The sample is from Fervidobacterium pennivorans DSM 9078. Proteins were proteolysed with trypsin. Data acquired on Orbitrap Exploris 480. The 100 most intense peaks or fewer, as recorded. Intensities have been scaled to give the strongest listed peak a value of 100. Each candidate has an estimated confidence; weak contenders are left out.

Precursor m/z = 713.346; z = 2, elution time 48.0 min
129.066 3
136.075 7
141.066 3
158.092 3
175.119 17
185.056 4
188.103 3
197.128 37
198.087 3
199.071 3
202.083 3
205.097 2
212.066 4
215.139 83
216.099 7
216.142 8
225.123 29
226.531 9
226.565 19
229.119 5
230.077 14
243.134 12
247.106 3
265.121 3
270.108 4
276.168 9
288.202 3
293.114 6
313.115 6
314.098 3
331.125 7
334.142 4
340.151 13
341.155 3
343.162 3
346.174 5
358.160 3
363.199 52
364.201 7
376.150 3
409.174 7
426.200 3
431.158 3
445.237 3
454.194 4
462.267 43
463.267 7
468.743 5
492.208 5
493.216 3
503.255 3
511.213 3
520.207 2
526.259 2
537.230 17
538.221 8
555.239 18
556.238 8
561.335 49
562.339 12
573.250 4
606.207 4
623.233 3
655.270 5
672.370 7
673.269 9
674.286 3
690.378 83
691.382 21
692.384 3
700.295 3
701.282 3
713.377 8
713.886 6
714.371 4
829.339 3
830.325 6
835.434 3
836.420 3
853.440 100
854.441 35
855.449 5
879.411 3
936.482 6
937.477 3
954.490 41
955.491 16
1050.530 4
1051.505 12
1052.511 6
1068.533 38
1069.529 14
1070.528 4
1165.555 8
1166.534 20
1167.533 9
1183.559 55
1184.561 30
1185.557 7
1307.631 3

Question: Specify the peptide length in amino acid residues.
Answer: It contains 12 residues.

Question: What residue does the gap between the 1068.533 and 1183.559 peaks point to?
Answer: Spacing 115.026 -> aspartate (D), residue mass 115.027.

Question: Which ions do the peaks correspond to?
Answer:
175.119: y1 +R
276.168: y2 +T
363.199: y3 +S
462.267: y4 +V
561.335: y5 +V
690.378: y6 +E
853.440: y7 +Y
954.490: y8 +T
1068.533: y9 +N
1183.559: y10 +D
243.134: b2 +EL
358.160: b3 +D
573.250: b5 +NT
158.092: y1-NH3
346.174: y3-NH3
445.237: y4-NH3
672.370: y6-H2O
835.434: y7-H2O
836.420: y7-NH3
936.482: y8-H2O
468.743: y8-H2O(2+)
1050.530: y9-H2O
1051.505: y9-NH3
526.259: y9-NH3(2+)
1165.555: y10-H2O
1166.534: y10-NH3
225.123: b2-H2O
340.151: b3-H2O
454.194: b4-H2O
555.239: b5-H2O
215.139: a2
188.103: internal NT-CO
198.087: internal NT-H2O
202.083: internal DN-CO
216.099: internal NT
229.119: internal LD
230.077: internal DN
247.106: internal TY-H2O
265.121: internal TY
293.114: internal YE
313.115: internal DNT-H2O
331.125: internal DNT
343.162: internal LDN
136.075: imm Y
216.142: a2 M+1
341.155: b3-H2O M+1
364.201: y3 M+1
463.267: y4 M+1
556.238: b5-H2O M+1
562.339: y5 M+1
691.382: y6 M+1
692.384: y6 M+2
854.441: y7 M+1
855.449: y7 M+2
955.491: y8 M+1
1052.511: y9-NH3 M+1
1069.529: y9 M+1
1070.528: y9 M+2
1167.533: y10-NH3 M+1
1184.561: y10 M+1
1185.557: y10 M+2

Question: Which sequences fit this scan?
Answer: ELDNTYEVVSTR
P(correct): 0.99
Could also be: none in contention

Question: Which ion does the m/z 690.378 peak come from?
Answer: m/z 690.378 is identified as y6, representing the last 6 residues (EVVSTR), charge 1+.

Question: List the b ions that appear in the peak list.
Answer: b2, b3 and b5.